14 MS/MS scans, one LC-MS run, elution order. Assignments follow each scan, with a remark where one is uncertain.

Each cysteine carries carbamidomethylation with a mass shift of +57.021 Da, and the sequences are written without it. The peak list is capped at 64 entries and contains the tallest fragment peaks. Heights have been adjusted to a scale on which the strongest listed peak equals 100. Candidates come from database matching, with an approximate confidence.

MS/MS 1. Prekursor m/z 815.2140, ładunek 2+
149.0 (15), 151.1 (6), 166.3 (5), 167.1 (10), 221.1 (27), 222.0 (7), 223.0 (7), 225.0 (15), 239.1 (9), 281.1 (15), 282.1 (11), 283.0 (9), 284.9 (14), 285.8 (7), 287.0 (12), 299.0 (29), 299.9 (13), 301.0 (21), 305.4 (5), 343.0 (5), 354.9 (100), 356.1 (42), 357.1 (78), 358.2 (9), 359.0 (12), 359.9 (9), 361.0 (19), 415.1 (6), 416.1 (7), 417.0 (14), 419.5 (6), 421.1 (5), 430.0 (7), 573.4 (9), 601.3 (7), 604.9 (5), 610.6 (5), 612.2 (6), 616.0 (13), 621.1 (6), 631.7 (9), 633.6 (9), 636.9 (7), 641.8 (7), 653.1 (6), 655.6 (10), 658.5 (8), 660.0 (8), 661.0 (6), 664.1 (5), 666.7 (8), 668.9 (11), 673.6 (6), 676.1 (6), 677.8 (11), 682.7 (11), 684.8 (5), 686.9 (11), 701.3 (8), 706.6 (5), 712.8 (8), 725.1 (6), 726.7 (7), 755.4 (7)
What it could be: none found
Observed mass: 1628.413 Da

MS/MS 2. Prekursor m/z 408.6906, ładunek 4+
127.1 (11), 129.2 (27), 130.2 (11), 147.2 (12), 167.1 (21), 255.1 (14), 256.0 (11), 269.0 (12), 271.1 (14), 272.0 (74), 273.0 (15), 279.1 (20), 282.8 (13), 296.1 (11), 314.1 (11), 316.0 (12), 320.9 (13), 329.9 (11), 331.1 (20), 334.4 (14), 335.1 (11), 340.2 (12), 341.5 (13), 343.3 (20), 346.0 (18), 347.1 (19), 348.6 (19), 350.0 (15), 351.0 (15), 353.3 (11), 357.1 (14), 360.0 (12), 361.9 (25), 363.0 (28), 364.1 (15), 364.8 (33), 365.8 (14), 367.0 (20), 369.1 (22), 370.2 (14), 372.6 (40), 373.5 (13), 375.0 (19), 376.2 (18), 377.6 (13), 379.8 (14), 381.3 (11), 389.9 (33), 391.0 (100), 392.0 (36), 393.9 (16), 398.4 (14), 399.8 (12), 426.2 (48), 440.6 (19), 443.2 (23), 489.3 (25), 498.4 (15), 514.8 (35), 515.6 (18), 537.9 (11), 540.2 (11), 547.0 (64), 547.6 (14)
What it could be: not identified
Observed mass: 1630.733 Da

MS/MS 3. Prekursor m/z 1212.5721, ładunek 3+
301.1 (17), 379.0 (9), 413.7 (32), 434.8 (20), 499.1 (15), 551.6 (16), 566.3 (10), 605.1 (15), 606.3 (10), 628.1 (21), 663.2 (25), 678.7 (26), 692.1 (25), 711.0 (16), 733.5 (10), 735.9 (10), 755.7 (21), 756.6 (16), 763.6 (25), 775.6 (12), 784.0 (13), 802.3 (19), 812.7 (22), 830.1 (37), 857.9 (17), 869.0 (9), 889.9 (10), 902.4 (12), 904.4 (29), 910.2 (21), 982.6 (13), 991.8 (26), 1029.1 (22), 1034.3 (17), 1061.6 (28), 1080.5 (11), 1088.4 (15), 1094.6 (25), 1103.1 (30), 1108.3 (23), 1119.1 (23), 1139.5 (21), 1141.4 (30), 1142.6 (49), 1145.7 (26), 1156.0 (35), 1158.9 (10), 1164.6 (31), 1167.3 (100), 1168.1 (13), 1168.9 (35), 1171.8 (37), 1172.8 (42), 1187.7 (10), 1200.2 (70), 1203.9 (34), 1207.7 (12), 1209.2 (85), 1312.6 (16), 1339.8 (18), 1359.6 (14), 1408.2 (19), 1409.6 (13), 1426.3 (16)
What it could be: none found
Observed mass: 3634.694 Da

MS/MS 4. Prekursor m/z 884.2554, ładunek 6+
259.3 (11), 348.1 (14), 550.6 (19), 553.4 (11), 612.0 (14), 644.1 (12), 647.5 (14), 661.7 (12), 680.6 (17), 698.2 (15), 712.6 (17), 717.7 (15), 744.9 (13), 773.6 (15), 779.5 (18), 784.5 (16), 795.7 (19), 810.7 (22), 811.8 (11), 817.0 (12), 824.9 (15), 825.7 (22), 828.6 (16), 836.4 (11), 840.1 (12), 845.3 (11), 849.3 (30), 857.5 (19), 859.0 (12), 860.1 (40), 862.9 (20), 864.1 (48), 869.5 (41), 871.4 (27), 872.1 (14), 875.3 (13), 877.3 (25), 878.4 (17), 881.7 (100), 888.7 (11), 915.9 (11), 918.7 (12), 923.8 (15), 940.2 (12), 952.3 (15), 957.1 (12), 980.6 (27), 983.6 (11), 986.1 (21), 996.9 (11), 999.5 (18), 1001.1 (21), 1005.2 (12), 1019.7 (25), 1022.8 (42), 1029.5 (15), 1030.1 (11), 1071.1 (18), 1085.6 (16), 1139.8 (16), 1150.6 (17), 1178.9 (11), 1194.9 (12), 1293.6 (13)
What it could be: no reliable match
Observed mass: 5299.489 Da

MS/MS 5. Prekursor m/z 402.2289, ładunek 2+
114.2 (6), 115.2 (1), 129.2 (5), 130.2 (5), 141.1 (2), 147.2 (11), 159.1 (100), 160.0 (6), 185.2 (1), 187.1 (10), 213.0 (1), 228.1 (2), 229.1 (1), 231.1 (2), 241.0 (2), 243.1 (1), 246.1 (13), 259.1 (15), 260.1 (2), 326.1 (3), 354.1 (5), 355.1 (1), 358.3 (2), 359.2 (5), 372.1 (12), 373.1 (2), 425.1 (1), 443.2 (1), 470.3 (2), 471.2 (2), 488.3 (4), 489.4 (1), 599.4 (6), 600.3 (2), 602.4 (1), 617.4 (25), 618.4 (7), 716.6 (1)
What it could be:
1. SVEEIVK (prob. 95%)
Elemental formula: C35H62N8O13; Calculated monoisotopic mass: 802.4436 Da; Bond coverage: 5 of 6; Observed mass: 802.443 Da
Ion assignments:
114.2 (6) = ?, 115.2 (1) = ?, 129.2 (5) = y1-H2O, 130.2 (5) = ?, 141.1 (2) = ?, 147.2 (11) = y1, 159.1 (100) = a2, 160.0 (6) = ?, 185.2 (1) = ?, 187.1 (10) = b2, 213.0 (1) = ?, 228.1 (2) = y2-H2O, 229.1 (1) = ?, 231.1 (2) = ?, 241.0 (2) = ?, 243.1 (1) = ?, 246.1 (13) = y2, 259.1 (15) = ?, 260.1 (2) = ?, 326.1 (3) = ?, 354.1 (5) = ?, 355.1 (1) = ?, 358.3 (2) = ?, 359.2 (5) = y3, 372.1 (12) = ?, 373.1 (2) = ?, 425.1 (1) = ?, 443.2 (1) = ?, 470.3 (2) = ?, 471.2 (2) = y4-NH3, 488.3 (4) = y4, 489.4 (1) = y4 iso1, 599.4 (6) = y5-H2O, 600.3 (2) = ?, 602.4 (1) = ?, 617.4 (25) = y5, 618.4 (7) = y5 iso1, 716.6 (1) = ?

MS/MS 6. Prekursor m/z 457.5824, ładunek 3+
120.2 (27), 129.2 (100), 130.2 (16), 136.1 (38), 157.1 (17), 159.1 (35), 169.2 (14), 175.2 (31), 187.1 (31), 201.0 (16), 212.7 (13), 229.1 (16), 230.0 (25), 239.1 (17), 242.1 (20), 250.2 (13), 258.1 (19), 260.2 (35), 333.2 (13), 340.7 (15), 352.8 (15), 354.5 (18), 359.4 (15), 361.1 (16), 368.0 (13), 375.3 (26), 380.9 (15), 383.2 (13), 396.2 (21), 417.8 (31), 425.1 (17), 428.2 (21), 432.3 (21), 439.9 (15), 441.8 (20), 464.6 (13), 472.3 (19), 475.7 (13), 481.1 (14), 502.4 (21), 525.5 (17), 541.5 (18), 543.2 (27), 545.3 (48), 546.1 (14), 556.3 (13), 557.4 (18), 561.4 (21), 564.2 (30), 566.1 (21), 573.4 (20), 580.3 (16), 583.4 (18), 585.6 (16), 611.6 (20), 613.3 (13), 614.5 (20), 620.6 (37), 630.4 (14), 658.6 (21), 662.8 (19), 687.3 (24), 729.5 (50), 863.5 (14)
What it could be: not identified
Observed mass: 1369.725 Da

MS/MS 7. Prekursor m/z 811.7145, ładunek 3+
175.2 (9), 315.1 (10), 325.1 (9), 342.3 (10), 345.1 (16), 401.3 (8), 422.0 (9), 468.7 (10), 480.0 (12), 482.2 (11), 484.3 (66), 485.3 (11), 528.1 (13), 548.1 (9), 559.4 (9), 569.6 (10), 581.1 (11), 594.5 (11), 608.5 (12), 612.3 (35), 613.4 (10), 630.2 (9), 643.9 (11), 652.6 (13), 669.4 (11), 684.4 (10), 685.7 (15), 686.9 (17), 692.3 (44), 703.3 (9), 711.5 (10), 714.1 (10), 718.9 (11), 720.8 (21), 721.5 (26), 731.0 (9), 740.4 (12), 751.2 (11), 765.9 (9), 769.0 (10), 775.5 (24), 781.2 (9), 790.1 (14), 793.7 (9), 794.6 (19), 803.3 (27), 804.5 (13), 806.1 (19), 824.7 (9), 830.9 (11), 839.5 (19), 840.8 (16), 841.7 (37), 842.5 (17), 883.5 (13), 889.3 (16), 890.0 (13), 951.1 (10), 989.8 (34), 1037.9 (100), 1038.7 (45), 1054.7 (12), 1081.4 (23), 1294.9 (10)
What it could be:
1. GGSASPAEVEGSGDVKYHLGASSDR (prob. 40%)
2. other (prob. 60%)
Observed mass: 2432.122 Da
Ion assignments:
175.2 (9) = y1, 315.1 (10) = ?, 325.1 (9) = ?, 342.3 (10) = ?, 345.1 (16) = ?, 401.3 (8) = ?, 422.0 (9) = y8^2+, 468.7 (10) = ?, 480.0 (12) = ?, 482.2 (11) = ?, 484.3 (66) = ?, 485.3 (11) = ?, 528.1 (13) = b7, 548.1 (9) = ?, 559.4 (9) = ?, 569.6 (10) = ?, 581.1 (11) = ?, 594.5 (11) = ?, 608.5 (12) = ?, 612.3 (35) = ?, 613.4 (10) = ?, 630.2 (9) = ?, 643.9 (11) = ?, 652.6 (13) = ?, 669.4 (11) = ?, 684.4 (10) = ?, 685.7 (15) = ?, 686.9 (17) = ?, 692.3 (44) = y20^3+, 703.3 (9) = y13^2+, 711.5 (10) = ?, 714.1 (10) = ?, 718.9 (11) = ?, 720.8 (21) = ?, 721.5 (26) = ?, 731.0 (9) = ?, 740.4 (12) = ?, 751.2 (11) = ?, 765.9 (9) = ?, 769.0 (10) = ?, 775.5 (24) = ?, 781.2 (9) = ?, 790.1 (14) = ?, 793.7 (9) = ?, 794.6 (19) = ?, 803.3 (27) = ?, 804.5 (13) = ?, 806.1 (19) = precursor-H2O^3+, 824.7 (9) = ?, 830.9 (11) = ?, 839.5 (19) = y16^2+, 840.8 (16) = ?, 841.7 (37) = ?, 842.5 (17) = ?, 883.5 (13) = ?, 889.3 (16) = y17^2+, 890.0 (13) = ?, 951.1 (10) = ?, 989.8 (34) = ?, 1037.9 (100) = y20^2+, 1038.7 (45) = ?, 1054.7 (12) = ?, 1081.4 (23) = y21^2+, 1294.9 (10) = ?

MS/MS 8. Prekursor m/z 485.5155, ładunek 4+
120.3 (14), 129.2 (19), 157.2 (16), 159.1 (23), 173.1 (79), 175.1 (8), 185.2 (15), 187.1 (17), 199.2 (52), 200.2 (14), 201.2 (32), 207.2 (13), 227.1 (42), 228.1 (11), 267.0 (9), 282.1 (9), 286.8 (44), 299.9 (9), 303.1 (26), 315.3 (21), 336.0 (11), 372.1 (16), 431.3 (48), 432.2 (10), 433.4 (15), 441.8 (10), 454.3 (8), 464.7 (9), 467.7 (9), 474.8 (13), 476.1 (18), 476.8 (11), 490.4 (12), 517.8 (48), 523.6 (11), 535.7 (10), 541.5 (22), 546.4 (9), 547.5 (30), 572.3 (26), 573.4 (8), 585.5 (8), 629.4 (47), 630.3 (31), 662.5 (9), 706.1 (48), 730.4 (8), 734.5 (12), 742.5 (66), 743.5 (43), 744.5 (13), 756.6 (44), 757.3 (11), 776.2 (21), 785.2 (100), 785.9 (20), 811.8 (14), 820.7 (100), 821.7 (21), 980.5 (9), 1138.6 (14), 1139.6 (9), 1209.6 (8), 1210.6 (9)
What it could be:
1. VSLAGTSYRPFDVDKRK (prob. 98%)
Elemental formula: C86H139N25O26; Calculated monoisotopic mass: 1938.0323 Da; Bond coverage: 10 of 16; Observed mass: 1938.033 Da
Ion assignments:
120.3 (14) = immonium F, 129.2 (19) = ?, 157.2 (16) = ?, 159.1 (23) = a2, 173.1 (79) = ?, 175.1 (8) = ?, 185.2 (15) = ?, 187.1 (17) = b2, 199.2 (52) = ?, 200.2 (14) = ?, 201.2 (32) = ?, 207.2 (13) = ?, 227.1 (42) = ?, 228.1 (11) = ?, 267.0 (9) = ?, 282.1 (9) = b3-H2O, 286.8 (44) = ?, 299.9 (9) = ?, 303.1 (26) = y2, 315.3 (21) = ?, 336.0 (11) = ?, 372.1 (16) = ?, 431.3 (48) = y3, 432.2 (10) = y3 iso1, 433.4 (15) = ?, 441.8 (10) = ?, 454.3 (8) = y7^2+, 464.7 (9) = ?, 467.7 (9) = ?, 474.8 (13) = ?, 476.1 (18) = ?, 476.8 (11) = ?, 490.4 (12) = ?, 517.8 (48) = ?, 523.6 (11) = ?, 535.7 (10) = ?, 541.5 (22) = ?, 546.4 (9) = y4, 547.5 (30) = y14^3+, 572.3 (26) = ?, 573.4 (8) = ?, 585.5 (8) = ?, 629.4 (47) = ?, 630.3 (31) = ?, 662.5 (9) = y10^2+, 706.1 (48) = y11^2+, 730.4 (8) = ?, 734.5 (12) = ?, 742.5 (66) = ?, 743.5 (43) = ?, 744.5 (13) = ?, 756.6 (44) = y12^2+, 757.3 (11) = ?, 776.2 (21) = ?, 785.2 (100) = y13^2+, 785.9 (20) = ?, 811.8 (14) = ?, 820.7 (100) = y14^2+, 821.7 (21) = ?, 980.5 (9) = ?, 1138.6 (14) = ?, 1139.6 (9) = ?, 1209.6 (8) = ?, 1210.6 (9) = ?

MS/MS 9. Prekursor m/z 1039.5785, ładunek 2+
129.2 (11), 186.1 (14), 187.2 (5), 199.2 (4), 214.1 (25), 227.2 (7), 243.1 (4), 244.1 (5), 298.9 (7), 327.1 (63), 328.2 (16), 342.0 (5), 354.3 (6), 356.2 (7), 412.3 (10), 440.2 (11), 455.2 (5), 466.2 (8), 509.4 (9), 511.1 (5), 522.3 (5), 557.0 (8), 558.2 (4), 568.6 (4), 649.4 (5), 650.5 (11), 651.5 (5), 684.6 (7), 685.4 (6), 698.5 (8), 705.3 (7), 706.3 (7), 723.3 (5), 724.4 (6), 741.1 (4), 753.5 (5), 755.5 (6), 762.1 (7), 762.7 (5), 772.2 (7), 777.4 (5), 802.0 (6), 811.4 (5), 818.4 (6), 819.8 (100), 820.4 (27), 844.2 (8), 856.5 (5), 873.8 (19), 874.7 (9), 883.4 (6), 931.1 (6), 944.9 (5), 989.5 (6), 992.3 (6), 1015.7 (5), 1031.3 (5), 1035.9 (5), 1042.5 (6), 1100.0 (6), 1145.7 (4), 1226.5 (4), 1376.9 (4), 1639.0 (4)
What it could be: none found
Observed mass: 2077.142 Da

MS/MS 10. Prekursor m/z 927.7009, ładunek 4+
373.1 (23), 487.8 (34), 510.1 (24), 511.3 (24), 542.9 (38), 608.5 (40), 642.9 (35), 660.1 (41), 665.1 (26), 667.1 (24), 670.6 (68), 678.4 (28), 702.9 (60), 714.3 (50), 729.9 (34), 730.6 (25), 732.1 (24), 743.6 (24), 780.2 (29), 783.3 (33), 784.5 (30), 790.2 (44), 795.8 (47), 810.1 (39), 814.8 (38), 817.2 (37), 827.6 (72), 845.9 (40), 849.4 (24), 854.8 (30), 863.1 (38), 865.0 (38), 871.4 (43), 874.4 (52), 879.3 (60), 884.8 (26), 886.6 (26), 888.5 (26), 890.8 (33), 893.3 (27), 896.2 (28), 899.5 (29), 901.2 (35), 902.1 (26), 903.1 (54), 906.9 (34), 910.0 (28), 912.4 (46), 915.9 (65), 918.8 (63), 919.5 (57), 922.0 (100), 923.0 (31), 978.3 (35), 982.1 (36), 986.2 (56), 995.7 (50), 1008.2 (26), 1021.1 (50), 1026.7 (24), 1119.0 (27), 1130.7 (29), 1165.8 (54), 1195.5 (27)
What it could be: unknown
Observed mass: 3706.774 Da

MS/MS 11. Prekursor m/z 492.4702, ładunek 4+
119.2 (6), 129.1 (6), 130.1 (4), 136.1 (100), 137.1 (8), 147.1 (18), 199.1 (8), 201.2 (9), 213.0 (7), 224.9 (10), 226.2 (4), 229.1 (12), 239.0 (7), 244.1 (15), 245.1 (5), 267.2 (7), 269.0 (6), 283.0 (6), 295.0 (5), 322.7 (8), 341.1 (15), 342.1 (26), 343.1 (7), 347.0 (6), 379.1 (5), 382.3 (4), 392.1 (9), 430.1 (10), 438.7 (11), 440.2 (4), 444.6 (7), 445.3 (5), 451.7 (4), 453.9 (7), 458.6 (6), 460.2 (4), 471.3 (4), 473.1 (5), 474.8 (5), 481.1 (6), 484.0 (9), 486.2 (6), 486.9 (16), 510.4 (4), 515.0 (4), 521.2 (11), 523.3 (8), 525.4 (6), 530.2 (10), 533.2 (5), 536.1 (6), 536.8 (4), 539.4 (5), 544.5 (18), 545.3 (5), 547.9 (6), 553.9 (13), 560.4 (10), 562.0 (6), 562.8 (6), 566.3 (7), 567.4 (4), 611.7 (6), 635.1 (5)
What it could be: none found
Observed mass: 1965.852 Da

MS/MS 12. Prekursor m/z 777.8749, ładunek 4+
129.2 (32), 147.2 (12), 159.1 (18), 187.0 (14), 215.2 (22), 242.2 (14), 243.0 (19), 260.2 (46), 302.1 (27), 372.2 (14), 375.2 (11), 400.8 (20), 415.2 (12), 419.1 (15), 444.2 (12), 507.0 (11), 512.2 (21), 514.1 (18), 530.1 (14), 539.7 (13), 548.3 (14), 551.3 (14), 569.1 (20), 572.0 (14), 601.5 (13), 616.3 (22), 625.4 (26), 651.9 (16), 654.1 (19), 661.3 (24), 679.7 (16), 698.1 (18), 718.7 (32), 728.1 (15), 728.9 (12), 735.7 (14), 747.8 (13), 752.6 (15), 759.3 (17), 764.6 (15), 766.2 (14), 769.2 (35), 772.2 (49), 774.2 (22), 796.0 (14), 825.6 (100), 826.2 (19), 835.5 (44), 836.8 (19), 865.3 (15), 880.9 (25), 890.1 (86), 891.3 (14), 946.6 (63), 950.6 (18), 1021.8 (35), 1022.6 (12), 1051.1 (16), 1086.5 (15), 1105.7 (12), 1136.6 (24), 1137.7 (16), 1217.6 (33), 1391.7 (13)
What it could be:
1. DANNLLAMLWTWQNGDISANDLYGGDLK (prob. 90%)
Elemental formula: C137H206N36O45S; Calculated monoisotopic mass: 3107.4658 Da; Bond coverage: 6 of 27; Observed mass: 3107.470 Da
Ion assignments:
129.2 (32) = y1-H2O, 147.2 (12) = y1, 159.1 (18) = immonium W, 187.0 (14) = b2, 215.2 (22) = ?, 242.2 (14) = y2-H2O, 243.0 (19) = ?, 260.2 (46) = y2, 302.1 (27) = ?, 372.2 (14) = ?, 375.2 (11) = y3, 400.8 (20) = ?, 415.2 (12) = b4 or y4-NH3, 419.1 (15) = ?, 444.2 (12) = ?, 507.0 (11) = ?, 512.2 (21) = ?, 514.1 (18) = ?, 530.1 (14) = ?, 539.7 (13) = ?, 548.3 (14) = ?, 551.3 (14) = ?, 569.1 (20) = ?, 572.0 (14) = ?, 601.5 (13) = ?, 616.3 (22) = ?, 625.4 (26) = ?, 651.9 (16) = ?, 654.1 (19) = ?, 661.3 (24) = ?, 679.7 (16) = ?, 698.1 (18) = ?, 718.7 (32) = ?, 728.1 (15) = ?, 728.9 (12) = ?, 735.7 (14) = ?, 747.8 (13) = ?, 752.6 (15) = ?, 759.3 (17) = ?, 764.6 (15) = ?, 766.2 (14) = ?, 769.2 (35) = ?, 772.2 (49) = ?, 774.2 (22) = ?, 796.0 (14) = ?, 825.6 (100) = ?, 826.2 (19) = ?, 835.5 (44) = ?, 836.8 (19) = b14^2+, 865.3 (15) = b15^2+, 880.9 (25) = ?, 890.1 (86) = ?, 891.3 (14) = ?, 946.6 (63) = ?, 950.6 (18) = ?, 1021.8 (35) = ?, 1022.6 (12) = ?, 1051.1 (16) = ?, 1086.5 (15) = ?, 1105.7 (12) = ?, 1136.6 (24) = ?, 1137.7 (16) = ?, 1217.6 (33) = ?, 1391.7 (13) = ?

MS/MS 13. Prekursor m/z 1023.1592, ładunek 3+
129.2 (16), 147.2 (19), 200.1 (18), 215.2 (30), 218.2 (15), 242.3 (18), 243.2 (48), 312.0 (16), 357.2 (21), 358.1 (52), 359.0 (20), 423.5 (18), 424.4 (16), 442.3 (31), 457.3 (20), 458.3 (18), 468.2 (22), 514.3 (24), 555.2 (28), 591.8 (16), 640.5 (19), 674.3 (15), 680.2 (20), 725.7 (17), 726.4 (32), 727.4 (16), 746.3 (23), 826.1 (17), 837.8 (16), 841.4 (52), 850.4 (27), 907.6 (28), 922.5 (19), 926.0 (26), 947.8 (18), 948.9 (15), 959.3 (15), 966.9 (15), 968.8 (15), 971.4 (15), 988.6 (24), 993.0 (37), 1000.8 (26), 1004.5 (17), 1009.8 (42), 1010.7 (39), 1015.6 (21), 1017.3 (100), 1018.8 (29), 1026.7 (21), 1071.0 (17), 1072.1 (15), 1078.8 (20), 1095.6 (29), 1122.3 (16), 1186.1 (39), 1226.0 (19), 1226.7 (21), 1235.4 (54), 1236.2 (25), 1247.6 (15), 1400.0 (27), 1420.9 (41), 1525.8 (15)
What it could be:
1. IEDLQGSWDEIQKANFDNGGLFDQLSK (prob. 90%)
Elemental formula: C135H203N35O47; Calculated monoisotopic mass: 3066.4571 Da; Bond coverage: 8 of 26; Observed mass: 3066.456 Da
Ion assignments:
129.2 (16) = y1-H2O, 147.2 (19) = y1, 200.1 (18) = ?, 215.2 (30) = a2, 218.2 (15) = ?, 242.3 (18) = ?, 243.2 (48) = b2, 312.0 (16) = ?, 357.2 (21) = ?, 358.1 (52) = b3, 359.0 (20) = ?, 423.5 (18) = ?, 424.4 (16) = ?, 442.3 (31) = ?, 457.3 (20) = y4-H2O, 458.3 (18) = ?, 468.2 (22) = ?, 514.3 (24) = ?, 555.2 (28) = ?, 591.8 (16) = ?, 640.5 (19) = ?, 674.3 (15) = ?, 680.2 (20) = ?, 725.7 (17) = ?, 726.4 (32) = ?, 727.4 (16) = ?, 746.3 (23) = ?, 826.1 (17) = ?, 837.8 (16) = ?, 841.4 (52) = ?, 850.4 (27) = y7, 907.6 (28) = y8, 922.5 (19) = ?, 926.0 (26) = ?, 947.8 (18) = ?, 948.9 (15) = ?, 959.3 (15) = ?, 966.9 (15) = ?, 968.8 (15) = ?, 971.4 (15) = ?, 988.6 (24) = ?, 993.0 (37) = ?, 1000.8 (26) = ?, 1004.5 (17) = ?, 1009.8 (42) = ?, 1010.7 (39) = ?, 1015.6 (21) = ?, 1017.3 (100) = precursor-H2O^3+, 1018.8 (29) = ?, 1026.7 (21) = ?, 1071.0 (17) = ?, 1072.1 (15) = ?, 1078.8 (20) = y10, 1095.6 (29) = ?, 1122.3 (16) = ?, 1186.1 (39) = ?, 1226.0 (19) = ?, 1226.7 (21) = ?, 1235.4 (54) = y22^2+, 1236.2 (25) = ?, 1247.6 (15) = ?, 1400.0 (27) = ?, 1420.9 (41) = ?, 1525.8 (15) = y14

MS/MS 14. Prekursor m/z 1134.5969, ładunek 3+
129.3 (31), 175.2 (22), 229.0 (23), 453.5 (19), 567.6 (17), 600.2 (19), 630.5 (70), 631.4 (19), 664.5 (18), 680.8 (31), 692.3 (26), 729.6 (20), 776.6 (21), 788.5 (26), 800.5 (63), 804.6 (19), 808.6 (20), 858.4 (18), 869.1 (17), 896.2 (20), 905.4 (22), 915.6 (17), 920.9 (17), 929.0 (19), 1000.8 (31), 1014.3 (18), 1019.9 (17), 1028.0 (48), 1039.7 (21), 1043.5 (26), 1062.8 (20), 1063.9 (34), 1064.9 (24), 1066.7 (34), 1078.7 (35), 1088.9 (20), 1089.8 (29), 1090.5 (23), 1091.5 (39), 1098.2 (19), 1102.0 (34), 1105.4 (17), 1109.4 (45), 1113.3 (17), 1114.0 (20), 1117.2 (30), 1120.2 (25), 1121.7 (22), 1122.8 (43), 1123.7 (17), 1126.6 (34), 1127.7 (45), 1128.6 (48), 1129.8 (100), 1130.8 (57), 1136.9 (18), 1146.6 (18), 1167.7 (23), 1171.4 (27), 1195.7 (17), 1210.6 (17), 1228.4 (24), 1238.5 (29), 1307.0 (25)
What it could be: unassigned
Observed mass: 3400.769 Da

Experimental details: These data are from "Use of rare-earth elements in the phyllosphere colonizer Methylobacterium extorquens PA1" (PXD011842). The sample was taken from Methylorubrum extorquens PA1. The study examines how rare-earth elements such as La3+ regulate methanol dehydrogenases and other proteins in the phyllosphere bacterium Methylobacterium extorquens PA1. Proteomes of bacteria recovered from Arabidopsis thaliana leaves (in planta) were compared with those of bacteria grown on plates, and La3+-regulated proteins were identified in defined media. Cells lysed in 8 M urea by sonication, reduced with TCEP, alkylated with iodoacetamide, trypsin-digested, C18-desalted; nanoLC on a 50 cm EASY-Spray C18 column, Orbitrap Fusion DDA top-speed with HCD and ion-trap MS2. Conditions of this sample: strain: PA1; material: bacterial cells; setting: in planta (Arabidopsis thaliana phyllosphere). Digestion enzyme: trypsin. Run on Orbitrap Fusion, fragmented with HCD. Expect fragment mass errors of up to 0.5 m/z.